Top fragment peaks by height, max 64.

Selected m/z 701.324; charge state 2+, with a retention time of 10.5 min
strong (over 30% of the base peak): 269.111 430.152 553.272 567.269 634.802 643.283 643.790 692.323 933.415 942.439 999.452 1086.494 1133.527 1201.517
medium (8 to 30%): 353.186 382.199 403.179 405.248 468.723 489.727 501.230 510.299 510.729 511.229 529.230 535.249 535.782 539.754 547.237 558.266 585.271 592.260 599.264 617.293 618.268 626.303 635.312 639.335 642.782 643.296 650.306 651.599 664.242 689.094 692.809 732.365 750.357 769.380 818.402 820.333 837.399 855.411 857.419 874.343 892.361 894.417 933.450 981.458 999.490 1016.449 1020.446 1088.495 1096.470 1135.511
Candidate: VTDSGSSEEKLYS (near certain)
Explained intensity: 58%
Backbone bonds with an ion: 9 of 12
From protein: Osteopontin (Spp1, P10923)
Protein positions: 21-33
Taxon: Mus musculus
Stretches of unproven order: V1-T2, S7-E8, Y12-S13
Ion assignments: 269.111 [y2], 382.199 [y3], 403.179 [b4], 405.248 [int. KLY], 510.299 [y4], 510.729 [b10(2+)], 529.230 [b6-H2O], 547.237 [b6], 558.266 [b11-H2O(2+)], 567.269 [b11(2+)], 592.260 [y11-H2O(2+)], 639.335 [y5], 642.782 [y12-H2O(2+)], 643.283 [y12-NH3(2+)], 643.790 [y12-NH3(2+) M+1], 692.323 [prec-H2O(2+)], 692.809 [prec-NH3(2+)], 750.357 [y6-H2O], 837.399 [y7-H2O], 855.411 [y7], 874.343 [b9-H2O], 892.361 [b9], 942.439 [y8], 981.458 [y9-H2O], 999.452 [y9], 1020.446 [b10], 1086.494 [y10], 1133.527 [b11], 1201.517 [y11]

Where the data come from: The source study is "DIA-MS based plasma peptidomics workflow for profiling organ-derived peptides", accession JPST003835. Sample species: Mus musculus. Digestion enzyme: none used. Instrument used: timsTOF HT.